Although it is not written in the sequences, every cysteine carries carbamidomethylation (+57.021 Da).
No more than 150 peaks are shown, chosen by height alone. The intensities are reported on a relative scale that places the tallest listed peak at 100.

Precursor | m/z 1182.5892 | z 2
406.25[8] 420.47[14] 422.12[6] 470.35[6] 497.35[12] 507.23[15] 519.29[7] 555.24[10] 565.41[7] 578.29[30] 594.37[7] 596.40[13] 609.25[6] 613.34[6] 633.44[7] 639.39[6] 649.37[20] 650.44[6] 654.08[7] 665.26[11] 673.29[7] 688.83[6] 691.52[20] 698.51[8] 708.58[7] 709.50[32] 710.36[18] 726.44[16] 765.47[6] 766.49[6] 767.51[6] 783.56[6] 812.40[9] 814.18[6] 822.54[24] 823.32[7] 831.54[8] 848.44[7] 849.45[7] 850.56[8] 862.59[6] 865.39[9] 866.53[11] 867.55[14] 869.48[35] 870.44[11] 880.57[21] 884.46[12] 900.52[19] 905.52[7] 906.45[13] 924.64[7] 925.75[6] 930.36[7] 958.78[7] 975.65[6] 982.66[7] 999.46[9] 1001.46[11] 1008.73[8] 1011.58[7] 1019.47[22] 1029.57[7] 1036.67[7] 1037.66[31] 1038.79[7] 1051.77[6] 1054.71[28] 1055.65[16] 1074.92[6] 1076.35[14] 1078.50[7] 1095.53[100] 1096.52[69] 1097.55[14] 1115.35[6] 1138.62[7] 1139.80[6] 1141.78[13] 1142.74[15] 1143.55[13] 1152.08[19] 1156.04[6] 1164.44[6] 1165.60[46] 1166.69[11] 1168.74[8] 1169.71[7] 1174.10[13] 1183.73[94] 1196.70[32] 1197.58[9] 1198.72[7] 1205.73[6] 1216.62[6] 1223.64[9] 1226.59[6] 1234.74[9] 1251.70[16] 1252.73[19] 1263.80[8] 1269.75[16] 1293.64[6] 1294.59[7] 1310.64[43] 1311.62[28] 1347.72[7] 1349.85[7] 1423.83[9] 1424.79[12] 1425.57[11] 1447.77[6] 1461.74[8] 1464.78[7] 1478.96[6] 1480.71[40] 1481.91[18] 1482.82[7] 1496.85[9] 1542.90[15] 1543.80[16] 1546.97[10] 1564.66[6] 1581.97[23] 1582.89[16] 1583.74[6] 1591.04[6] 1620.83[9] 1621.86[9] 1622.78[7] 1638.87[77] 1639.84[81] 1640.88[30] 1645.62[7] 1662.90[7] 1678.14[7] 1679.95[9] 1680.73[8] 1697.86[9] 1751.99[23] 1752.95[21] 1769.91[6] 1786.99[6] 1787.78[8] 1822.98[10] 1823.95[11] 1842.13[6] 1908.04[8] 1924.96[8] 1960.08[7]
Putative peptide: VNLGGTAIGTGINTPEGYAATACR
Estimated probability: 0.99
Lower-ranked matches: nothing close
Monoisotopic mass: 2363.1540 Da
Error: +4.2 ppm
Explained intensity: 51%
From protein: Aspartate ammonia-lyase (aspA, U1EXG3)
Annotation: 406.25 y3, 507.23 y4, 578.29 y5, 596.40 b7-17, 613.34 b7, 649.37 y6, 650.44 y6 13C, 698.51 a8, 708.58 b8-18, 709.50 b8-17, 710.36 b8-17 13C, 726.44 b8, 765.47 b9-18, 766.49 b9-17, 783.56 b9, 812.40 y7, 866.53 b10-18, 867.55 b10-17, 869.48 y8, 870.44 y8 13C, 884.46 b10, 924.64 b11-17, 1036.67 b12-18, 1037.66 b12-17, 1038.79 b12-17 13C, 1054.71 b12, 1055.65 b12 13C, 1076.35 y22(2+), 1078.50 y10-17, 1095.53 y10, 1096.52 y10 13C, 1168.74 b13, 1169.71 b13 13C, 1196.70 y11, 1197.58 y11 13C, 1251.70 b14-18, 1252.73 b14-17, 1269.75 b14, 1293.64 y12-17, 1310.64 y12, 1311.62 y12 13C, 1349.85 b15-17, 1423.83 y13, 1480.71 y14, 1620.83 y16-18, 1638.87 y16, 1639.84 y16 13C, 1697.86 b18-18, 1751.99 y17, 1752.95 y17 13C, 1769.91 b19-17, 1786.99 b19, 1822.98 y18, 1823.95 y18 13C

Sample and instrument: Sample origin: Cutibacterium granulosum DSM 20700. Protease used: trypsin. Instrument = Orbitrap Fusion Lumos; fragmentation = CID. Fragment m/z values are accurate only to about 0.5.